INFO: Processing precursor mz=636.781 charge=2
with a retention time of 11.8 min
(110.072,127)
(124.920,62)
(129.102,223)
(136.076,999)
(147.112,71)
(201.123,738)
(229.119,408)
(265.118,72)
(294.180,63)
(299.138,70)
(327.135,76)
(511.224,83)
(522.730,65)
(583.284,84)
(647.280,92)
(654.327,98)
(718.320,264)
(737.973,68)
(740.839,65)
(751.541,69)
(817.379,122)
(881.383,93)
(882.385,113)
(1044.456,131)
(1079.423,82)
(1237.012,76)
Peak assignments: 147.112 [y1], 647.280 [y5], 718.320 [y6], 881.383 [y7], 1044.456 [y8], 522.730 [y8^2], 229.119 [b2], 129.102 [y1-18], 583.284 [y5-64], 201.123 [a2], 299.138 [internal YY-28], 327.135 [internal YY], 110.072 [imm H], 136.076 [imm Y]
Sequence: DIYYAHEM[Oxidation]SK, probability 0.98
Mods: oxidation on M8; Calculated mass: 1271.5492 Da; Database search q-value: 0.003; Protein match: Penicillin-binding protein 1A (CD630_07810, Q189X7); Residues: 192-201; Species: Clostridioides difficile; Residues the ladder does not order: D1-I2, H6-S9

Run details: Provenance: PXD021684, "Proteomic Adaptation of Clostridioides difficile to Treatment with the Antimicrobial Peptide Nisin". The sample derives from Clostridioides difficile 630. The sample: strain: 630Δerm; genotype: wild type; material: cells; medium: brain heart infusion; treatment: none (control, before nisin); time: 0 min; extract: membrane fraction; method: Q Exactive, top10 DDA. Protease for the digest: trypsin. Fragmentation used: HCD.